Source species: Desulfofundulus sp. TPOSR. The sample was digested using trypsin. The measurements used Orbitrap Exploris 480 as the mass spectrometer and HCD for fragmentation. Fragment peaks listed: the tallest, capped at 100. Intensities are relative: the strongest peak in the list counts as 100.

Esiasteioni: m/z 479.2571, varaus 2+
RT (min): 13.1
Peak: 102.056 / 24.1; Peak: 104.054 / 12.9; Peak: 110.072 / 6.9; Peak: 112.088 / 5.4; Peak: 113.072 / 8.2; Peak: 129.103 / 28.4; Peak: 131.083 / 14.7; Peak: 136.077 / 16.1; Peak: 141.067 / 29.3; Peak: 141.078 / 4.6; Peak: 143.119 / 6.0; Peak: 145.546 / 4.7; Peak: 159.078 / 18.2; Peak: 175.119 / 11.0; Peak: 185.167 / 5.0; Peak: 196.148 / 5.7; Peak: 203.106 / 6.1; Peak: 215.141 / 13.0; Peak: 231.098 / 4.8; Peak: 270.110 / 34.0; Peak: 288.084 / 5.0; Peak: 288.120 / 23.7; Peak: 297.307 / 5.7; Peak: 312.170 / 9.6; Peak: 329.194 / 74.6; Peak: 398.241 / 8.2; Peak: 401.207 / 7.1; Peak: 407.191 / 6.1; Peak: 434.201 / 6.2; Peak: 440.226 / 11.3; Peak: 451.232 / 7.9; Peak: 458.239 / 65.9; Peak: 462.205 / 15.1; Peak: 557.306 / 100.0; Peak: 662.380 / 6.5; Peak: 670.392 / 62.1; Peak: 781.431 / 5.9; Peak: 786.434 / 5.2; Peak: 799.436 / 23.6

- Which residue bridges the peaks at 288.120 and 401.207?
  The match is leucine or isoleucine (L/I): gap 113.087, residue mass 113.084.

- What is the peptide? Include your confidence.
  GTELVEPGR (confidence 0.99)

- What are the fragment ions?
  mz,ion
102.056,imm. E
112.088,imm. R-NH3
131.083,a2
141.067,b2-H2O
159.078,b2
175.119,y1
231.098,int(TE)
270.110,b3-H2O
288.120,b3
312.170,y3-NH3
329.194,y3
401.207,b4
440.226,y4-H2O
458.239,y4
557.306,y5
670.392,y6
781.431,y7-H2O
799.436,y7

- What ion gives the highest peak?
  mz=557.306; ion=y5; description=the last 5 residues (VEPGR), charge 1+

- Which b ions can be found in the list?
  b2, b3 and b4.

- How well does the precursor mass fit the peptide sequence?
  The m/z calculates to 479.2536, so the error is +7.2 ppm.

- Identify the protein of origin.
  Molybdopterin molybdenumtransferase (GFC01_00415, A0A6N7ILB3, Desulfofundulus thermobenzoicus), residues 191 to 199.